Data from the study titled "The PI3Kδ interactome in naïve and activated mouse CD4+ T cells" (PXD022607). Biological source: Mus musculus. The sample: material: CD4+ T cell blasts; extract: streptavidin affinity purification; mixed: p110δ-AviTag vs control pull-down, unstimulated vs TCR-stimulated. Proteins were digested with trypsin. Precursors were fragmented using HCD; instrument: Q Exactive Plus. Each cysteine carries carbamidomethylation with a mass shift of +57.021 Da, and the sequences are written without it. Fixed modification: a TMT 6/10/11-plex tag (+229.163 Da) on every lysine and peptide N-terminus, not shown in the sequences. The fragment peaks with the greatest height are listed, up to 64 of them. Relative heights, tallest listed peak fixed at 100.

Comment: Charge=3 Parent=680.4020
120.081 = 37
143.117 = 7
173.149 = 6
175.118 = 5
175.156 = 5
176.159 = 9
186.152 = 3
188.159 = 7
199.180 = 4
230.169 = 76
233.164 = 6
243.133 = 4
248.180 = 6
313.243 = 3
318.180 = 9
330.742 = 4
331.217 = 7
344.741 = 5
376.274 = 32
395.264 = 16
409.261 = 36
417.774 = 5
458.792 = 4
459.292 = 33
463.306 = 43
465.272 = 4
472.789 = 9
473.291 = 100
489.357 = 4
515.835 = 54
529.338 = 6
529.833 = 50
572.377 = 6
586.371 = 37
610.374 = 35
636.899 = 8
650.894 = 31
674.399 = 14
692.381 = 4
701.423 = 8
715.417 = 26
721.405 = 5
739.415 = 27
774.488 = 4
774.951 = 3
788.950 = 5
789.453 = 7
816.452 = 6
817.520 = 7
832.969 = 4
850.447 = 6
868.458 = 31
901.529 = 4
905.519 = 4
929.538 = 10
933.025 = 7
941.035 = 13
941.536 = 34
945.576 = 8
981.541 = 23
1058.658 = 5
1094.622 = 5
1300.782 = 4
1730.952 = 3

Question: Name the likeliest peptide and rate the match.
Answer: TKEQILEEFSK
Estimated probability: 0.99
Other candidates: -

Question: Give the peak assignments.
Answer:
120.08 immonium F
230.17 tag ion
243.13 LE internal
331.22 b1
344.74 b2^2
376.27 y1
409.26 b3^2
463.31 y2
473.29 b4^2
529.83 b5^2
586.37 b6^2
610.37 y3
650.89 b7^2
674.40 parent-H2O^3
715.42 b8^2
721.41 y4-H2O
739.42 y4
788.95 b9^2
789.45 b9^2 isotope
817.52 b3
850.45 y5-H2O
868.46 y5
945.58 b4
981.54 y6
1058.66 b5
1094.62 y7
1300.78 b7

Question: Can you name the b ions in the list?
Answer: b1, b2, b3, b4, b5, b6, b7, b8 and b9.

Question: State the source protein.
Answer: Heterogeneous nuclear ribonucleoprotein Q (Syncrip, Q7TMK9), residues 255 to 265.

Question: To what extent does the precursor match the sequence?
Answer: Error -3.8 ppm vs. calculated m/z 680.4046.